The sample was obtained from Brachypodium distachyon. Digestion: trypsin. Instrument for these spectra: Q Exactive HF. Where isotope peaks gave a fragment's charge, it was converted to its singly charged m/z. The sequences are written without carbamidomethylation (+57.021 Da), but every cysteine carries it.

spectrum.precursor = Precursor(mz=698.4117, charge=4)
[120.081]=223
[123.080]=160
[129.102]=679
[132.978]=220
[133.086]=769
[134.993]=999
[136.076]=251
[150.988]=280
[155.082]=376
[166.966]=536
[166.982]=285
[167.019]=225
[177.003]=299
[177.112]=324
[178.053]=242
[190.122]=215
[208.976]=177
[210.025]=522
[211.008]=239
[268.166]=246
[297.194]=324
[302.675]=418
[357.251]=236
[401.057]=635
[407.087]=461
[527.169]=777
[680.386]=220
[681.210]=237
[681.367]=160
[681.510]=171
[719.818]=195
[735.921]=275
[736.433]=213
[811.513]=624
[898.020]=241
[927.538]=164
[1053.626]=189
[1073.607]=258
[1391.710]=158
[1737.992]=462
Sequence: TKKPLSVELGPGILGNIFDGIQRPLK
Reliability: low
Precursor neutral mass: 2789.618 Da
Fragment ions: 120.081 = immonium F | 129.102 = y1-H2O | 357.251 = y3 | 735.921 = y13^2 | 811.513 = y7 | 898.020 = y17^2 | 1053.626 = b10 | 1073.607 = y9 | 1737.992 = y16